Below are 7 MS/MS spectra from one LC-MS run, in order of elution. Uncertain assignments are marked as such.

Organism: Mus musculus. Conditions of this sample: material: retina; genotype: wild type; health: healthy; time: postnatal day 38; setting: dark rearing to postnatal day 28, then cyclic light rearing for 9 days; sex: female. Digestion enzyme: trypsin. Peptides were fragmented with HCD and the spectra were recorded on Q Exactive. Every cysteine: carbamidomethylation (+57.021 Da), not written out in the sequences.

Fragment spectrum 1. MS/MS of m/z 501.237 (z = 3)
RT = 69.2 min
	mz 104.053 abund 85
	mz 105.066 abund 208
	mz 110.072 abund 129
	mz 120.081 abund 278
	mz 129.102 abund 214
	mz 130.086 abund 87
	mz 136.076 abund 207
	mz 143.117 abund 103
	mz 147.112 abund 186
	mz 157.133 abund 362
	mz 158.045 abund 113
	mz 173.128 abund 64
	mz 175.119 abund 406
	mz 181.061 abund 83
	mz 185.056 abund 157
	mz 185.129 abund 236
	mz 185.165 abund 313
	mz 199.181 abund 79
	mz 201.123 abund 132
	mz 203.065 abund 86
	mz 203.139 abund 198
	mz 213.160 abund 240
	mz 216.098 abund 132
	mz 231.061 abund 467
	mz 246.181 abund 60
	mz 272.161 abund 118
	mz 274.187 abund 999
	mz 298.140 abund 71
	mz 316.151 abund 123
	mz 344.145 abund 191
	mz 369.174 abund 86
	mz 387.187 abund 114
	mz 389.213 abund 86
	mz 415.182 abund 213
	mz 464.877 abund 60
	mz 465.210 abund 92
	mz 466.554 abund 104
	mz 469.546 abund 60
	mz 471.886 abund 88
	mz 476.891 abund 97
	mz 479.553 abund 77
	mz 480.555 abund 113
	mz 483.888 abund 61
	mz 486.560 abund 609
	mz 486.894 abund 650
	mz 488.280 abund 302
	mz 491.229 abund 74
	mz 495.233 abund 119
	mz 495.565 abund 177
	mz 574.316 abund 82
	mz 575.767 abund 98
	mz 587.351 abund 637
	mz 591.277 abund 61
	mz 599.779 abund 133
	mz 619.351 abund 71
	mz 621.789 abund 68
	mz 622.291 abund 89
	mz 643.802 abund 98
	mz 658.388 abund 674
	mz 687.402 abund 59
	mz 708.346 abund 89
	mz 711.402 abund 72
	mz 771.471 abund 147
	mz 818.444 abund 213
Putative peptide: not identified
Measured neutral mass: 1500.689 Da

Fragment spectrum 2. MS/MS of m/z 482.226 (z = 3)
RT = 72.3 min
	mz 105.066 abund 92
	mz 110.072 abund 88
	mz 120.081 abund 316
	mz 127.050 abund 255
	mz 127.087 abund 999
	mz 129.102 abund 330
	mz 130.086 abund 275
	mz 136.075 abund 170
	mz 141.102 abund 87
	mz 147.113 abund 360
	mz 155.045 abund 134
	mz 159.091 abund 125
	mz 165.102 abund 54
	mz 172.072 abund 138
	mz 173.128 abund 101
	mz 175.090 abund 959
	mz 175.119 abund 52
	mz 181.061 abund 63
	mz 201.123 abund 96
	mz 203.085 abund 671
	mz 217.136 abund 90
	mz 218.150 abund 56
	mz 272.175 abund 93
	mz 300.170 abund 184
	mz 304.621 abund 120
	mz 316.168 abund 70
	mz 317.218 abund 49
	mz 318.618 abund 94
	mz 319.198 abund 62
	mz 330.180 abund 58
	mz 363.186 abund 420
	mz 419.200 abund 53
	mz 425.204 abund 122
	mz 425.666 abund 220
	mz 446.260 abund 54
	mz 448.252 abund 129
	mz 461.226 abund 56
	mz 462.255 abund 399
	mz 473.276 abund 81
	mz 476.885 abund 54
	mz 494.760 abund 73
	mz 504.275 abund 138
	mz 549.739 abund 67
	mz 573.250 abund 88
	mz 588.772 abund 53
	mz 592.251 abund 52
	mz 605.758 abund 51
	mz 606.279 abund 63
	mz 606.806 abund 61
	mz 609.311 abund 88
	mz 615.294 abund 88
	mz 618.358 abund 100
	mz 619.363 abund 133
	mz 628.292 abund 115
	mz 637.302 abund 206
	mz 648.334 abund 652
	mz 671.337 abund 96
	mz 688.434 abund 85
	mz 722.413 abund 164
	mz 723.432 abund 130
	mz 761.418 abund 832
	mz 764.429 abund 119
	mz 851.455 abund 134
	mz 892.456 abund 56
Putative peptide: GNPTVEVDLYTAK, carrying a calcium ion in place of two protons (+37.947 Da) at an undetermined site
P(correct): 40%
Measured neutral mass: 1443.656 Da
Interpreted peaks:
mz,ion
129.102,y1-H2O
130.086,y1-NH3
136.075,imm Y
147.113,y1
155.045,b2-NH3
172.072,b2
201.123,y2-NH3
218.150,y2
319.198,y3
425.204,y11^3+
588.772,y10^2+
628.292,y11-H2O^2+
637.302,y11^2+

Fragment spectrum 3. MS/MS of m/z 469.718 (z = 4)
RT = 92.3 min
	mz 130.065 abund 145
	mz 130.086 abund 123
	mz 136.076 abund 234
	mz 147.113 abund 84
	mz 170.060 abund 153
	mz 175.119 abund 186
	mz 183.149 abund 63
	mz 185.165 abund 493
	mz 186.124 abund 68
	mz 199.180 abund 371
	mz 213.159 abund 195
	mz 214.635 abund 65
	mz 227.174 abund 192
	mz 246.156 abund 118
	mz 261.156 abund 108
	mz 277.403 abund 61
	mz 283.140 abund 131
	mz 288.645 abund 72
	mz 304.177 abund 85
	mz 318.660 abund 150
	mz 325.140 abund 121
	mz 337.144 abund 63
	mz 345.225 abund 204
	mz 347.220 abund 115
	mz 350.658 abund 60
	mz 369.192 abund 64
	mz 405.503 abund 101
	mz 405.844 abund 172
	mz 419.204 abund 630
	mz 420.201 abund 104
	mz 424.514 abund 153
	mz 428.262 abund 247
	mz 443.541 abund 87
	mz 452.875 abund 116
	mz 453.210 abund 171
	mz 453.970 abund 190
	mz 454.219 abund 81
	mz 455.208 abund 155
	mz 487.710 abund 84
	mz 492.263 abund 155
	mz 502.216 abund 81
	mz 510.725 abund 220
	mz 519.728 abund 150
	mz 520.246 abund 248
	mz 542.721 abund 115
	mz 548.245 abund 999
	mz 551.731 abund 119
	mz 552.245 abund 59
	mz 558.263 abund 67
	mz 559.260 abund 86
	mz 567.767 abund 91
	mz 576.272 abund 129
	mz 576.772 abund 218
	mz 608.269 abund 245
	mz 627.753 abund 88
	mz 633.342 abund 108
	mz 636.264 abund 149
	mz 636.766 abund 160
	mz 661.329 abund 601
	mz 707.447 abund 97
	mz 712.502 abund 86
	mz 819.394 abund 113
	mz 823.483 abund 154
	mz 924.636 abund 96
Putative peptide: RFDEILEASDGIM[Oxidation]VAR plus a calcium ion in place of two protons (+37.947 Da), site not determined
P(correct): 90%
Measured neutral mass: 1874.843 Da
Interpreted peaks:
mz,ion
175.119,y1
246.156,y2
304.177,b2
345.225,y3
419.204,b3
428.262,y4-CH4SO
492.263,y4
519.728,y10-CH4SO^2+
542.721,y10-H2O^2+
548.245,b4
551.731,y10^2+
576.272,y11-CH4SO^2+
608.269,y11^2+
627.753,b11-NH3^2+
636.264,b11^2+
636.766,b11^2+ isotope
661.329,b5

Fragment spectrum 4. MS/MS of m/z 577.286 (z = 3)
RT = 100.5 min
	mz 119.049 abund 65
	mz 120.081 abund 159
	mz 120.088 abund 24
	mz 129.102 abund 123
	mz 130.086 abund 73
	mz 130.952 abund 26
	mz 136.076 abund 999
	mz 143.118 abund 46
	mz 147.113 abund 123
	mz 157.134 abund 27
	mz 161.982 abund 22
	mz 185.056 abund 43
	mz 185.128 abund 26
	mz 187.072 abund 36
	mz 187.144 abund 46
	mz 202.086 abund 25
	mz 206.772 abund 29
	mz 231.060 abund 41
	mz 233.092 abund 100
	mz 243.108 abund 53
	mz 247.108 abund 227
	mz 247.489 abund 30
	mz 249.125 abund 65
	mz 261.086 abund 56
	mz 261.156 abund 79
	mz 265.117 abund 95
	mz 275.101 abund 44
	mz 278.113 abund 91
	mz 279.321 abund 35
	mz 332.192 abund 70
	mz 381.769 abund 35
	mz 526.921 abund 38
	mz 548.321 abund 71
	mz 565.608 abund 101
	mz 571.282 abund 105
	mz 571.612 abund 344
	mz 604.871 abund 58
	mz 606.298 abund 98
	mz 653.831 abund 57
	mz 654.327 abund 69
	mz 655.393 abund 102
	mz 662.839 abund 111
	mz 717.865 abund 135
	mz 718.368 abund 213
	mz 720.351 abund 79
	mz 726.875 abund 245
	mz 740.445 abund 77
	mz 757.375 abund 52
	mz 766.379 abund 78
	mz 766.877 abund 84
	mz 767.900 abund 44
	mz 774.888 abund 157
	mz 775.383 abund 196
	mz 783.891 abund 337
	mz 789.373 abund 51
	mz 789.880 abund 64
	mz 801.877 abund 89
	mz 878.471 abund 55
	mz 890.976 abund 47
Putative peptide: YNQILRIEEELGSK and a calcium ion in place of two protons (+37.947 Da), position not fixed by the fragments
P(correct): 40%
Measured neutral mass: 1728.836 Da
Interpreted peaks:
mz,ion
129.102,y1-H2O
130.086,y1-NH3
136.076,imm Y
147.113,y1
243.108,int(NQ)
261.086,b2-NH3
278.113,b2
571.282,parent-H2O^3+
571.612,parent-NH3^3+
606.298,y10^2+
653.831,y11-H2O^2+
654.327,y11-NH3^2+
662.839,y11^2+
717.865,y12-H2O^2+
718.368,y12-NH3^2+
720.351,b11^2+
726.875,y12^2+
774.888,y13-H2O^2+
775.383,y13-NH3^2+
783.891,y13^2+

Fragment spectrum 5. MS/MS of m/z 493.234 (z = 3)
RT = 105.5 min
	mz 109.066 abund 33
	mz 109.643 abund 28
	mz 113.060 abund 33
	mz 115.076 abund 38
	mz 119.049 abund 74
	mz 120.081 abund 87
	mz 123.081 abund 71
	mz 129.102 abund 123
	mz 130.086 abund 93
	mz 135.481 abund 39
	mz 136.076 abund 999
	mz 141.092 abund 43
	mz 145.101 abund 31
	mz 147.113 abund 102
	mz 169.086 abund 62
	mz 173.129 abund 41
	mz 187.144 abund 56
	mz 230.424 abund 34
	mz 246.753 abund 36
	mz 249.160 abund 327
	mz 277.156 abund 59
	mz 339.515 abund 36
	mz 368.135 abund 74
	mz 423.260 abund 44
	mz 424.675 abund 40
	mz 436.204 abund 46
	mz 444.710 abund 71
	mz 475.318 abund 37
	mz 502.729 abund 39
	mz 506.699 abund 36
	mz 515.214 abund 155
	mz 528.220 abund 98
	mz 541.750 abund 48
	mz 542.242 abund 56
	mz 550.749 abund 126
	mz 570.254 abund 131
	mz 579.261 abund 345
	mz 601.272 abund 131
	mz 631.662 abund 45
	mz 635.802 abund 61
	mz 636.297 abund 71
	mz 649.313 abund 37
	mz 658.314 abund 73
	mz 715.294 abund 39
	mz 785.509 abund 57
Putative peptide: YITPDQLADLYK and a calcium ion in place of two protons (+37.947 Da), position not fixed by the fragments
P(correct): 40%
Measured neutral mass: 1476.680 Da
Interpreted peaks:
mz,ion
129.102,y1-H2O
130.086,y1-NH3
136.076,imm Y
147.113,y1
249.160,a2
277.156,b2
423.260,y3
444.710,y7^2+
541.750,y9-H2O^2+
542.242,y9-NH3^2+
550.749,y9^2+
601.272,y10^2+

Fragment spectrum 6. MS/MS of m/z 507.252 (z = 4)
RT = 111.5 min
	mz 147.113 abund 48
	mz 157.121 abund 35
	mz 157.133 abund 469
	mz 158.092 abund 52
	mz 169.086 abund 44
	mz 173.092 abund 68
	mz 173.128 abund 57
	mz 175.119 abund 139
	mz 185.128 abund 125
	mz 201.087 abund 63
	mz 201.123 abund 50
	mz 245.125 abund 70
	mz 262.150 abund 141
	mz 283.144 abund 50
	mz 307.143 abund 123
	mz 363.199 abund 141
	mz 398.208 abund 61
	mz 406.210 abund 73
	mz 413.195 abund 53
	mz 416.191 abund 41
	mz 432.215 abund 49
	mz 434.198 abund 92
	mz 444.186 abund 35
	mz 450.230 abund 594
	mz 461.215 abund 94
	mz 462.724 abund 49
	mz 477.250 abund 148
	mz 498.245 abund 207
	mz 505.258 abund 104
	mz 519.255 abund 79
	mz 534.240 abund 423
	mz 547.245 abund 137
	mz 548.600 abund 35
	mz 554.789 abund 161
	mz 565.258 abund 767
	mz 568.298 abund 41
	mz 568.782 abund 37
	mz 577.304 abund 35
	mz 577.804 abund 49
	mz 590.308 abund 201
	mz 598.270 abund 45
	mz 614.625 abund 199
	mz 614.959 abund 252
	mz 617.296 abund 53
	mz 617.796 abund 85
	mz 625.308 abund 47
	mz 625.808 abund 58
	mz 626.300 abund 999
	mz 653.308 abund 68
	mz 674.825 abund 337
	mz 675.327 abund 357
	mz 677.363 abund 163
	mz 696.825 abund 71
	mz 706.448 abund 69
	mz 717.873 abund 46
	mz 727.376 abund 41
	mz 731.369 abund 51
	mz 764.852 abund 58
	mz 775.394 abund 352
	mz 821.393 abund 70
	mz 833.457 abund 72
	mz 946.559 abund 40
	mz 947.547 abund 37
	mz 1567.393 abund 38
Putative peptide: AIAELGIYPAVDPLDSTSR with a potassium ion in place of a proton (+37.956 Da) (unlocalised)
P(correct): 90%
Measured neutral mass: 2024.979 Da
Interpreted peaks:
mz,ion
157.133,a2
158.092,y1-NH3
175.119,y1
185.128,b2
245.125,y2-NH3
262.150,y2
363.199,y3
432.215,y4-H2O
450.230,y4
547.245,y5-H2O
565.258,y5
598.270,y11^2+
764.852,y14^2+
775.394,y7
821.393,y15^2+

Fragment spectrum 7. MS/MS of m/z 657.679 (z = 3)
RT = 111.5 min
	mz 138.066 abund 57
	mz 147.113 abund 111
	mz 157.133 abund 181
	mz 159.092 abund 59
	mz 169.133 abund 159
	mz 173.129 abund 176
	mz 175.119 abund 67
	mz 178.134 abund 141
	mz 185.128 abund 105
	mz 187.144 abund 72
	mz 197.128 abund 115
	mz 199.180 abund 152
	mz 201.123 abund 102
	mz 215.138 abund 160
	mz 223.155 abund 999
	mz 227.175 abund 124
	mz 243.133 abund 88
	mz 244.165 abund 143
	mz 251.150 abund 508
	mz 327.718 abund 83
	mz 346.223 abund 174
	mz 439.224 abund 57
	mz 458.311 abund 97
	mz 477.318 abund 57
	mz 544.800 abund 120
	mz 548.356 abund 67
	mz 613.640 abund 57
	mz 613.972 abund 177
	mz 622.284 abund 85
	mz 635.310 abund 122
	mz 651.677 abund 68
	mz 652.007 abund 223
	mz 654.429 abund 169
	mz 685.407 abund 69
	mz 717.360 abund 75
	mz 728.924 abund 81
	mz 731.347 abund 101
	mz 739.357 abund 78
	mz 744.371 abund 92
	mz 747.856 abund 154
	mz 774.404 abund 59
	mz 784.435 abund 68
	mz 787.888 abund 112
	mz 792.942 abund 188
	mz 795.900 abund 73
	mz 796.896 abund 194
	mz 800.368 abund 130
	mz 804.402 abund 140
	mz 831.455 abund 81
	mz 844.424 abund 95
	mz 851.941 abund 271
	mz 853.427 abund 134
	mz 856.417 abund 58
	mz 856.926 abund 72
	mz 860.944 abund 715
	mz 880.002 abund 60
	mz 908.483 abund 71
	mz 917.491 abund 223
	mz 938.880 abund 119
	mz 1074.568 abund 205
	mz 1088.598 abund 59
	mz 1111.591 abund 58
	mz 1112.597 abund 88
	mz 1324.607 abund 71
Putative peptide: HILLAVANDEELNQLLK, carrying a calcium ion in place of two protons (+37.947 Da) at an undetermined site
P(correct): 90%
Measured neutral mass: 1970.015 Da
Interpreted peaks:
mz,ion
147.113,y1
157.133,int(LA-CO)
185.128,int(LA)
187.144,y3^2+
199.180,int(IL-CO)
215.138,int(EL-CO)
223.155,a2
227.175,int(IL)
243.133,int(EL)
251.150,b2
346.223,b3-H2O
477.318,b4
548.356,b5
622.284,b11^2+
651.677,parent-H2O^3+
652.007,parent-NH3^3+
747.856,y13^2+
804.402,y14^2+
851.941,y15-H2O^2+
856.417,b15^2+
856.926,b15^2+ isotope
860.944,y15^2+
908.483,y16-H2O^2+
917.491,y16^2+
1324.607,y11